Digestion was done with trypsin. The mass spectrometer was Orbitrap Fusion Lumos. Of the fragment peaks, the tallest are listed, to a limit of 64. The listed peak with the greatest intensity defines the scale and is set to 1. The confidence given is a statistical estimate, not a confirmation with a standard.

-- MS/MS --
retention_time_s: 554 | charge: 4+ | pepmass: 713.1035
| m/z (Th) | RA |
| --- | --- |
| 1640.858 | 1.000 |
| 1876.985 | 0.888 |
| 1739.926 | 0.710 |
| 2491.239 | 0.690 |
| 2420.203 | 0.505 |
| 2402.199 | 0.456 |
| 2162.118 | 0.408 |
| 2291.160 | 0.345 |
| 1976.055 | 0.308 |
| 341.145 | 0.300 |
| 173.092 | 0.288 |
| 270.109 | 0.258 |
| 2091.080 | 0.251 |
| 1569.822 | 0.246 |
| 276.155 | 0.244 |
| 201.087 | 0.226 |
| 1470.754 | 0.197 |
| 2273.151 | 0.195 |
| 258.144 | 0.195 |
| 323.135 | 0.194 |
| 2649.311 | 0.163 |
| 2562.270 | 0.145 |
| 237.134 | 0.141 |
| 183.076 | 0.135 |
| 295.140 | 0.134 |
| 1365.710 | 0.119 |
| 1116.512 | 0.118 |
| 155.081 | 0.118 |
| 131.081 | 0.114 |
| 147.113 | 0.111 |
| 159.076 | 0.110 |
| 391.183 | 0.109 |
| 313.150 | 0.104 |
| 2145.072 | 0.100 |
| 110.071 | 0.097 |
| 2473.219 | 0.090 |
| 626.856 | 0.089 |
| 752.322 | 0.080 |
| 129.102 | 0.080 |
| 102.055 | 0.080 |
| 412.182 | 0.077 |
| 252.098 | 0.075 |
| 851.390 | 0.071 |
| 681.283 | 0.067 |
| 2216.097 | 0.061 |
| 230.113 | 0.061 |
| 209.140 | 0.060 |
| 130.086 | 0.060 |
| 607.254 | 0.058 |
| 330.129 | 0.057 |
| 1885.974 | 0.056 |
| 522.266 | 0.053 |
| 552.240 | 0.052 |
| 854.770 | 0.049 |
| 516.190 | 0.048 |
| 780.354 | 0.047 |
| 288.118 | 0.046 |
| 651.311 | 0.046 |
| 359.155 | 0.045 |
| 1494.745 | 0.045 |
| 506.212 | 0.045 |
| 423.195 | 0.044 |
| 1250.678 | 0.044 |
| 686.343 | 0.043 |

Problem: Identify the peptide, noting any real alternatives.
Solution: EASAAEEADVHVAVVVRPGNAGLTDDEK
ID confidence: 0.99
Close rivals: n/a

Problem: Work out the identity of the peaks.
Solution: {"y1 +K": 147.113, "y2 +E": 276.155, "y3 +D": 391.183, "y4 +D": 506.212, "y5 +T": 607.254, "y11": 1116.512, "y13 2+ +VR": 686.343, "y14 +V": 1470.754, "y15 +V": 1569.822, "y16 +A": 1640.858, "y17 +V": 1739.926, "y18 +H": 1876.985, "y19 +V": 1976.055, "y20 +D": 2091.080, "y21 +A": 2162.118, "y22 +E": 2291.160, "y23 +E": 2420.203, "y24 +A": 2491.239, "y25 +A": 2562.270, "y25 3+": 854.770, "y26 +S": 2649.311, "b2 +EA": 201.087, "b3 +S": 288.118, "b4 +A": 359.155, "y1-H2O": 129.102, "y1-NH3": 130.086, "y2-H2O": 258.144, "y22-H2O": 2273.151, "y23-H2O": 2402.199, "y24-H2O": 2473.219, "b2-H2O": 183.076, "b3-H2O": 270.109, "b4-H2O": 341.145, "b5-H2O": 412.182, "a1": 102.055, "a2": 173.092, "AS-CO internal": 131.081, "PG internal": 155.081, "AS internal": 159.076, "VH-CO internal": 209.140, "ASA internal": 230.113, "VH internal": 237.134, "AEE internal": 330.129, "ADVH internal": 423.195, "Imm-H": 110.071}

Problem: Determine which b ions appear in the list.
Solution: b2, b3 and b4.

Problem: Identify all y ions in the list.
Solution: y1, y2, y3, y4, y5, y11, y13, y14, y15, y16, y17, y18, y19, y20, y21, y22, y23, y24, y25 and y26.

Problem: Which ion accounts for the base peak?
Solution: The peak at m/z 1640.858 is the ion y16, which here means the last 16 residues (AVVVRPGNAGLTDDEK), charge 1+.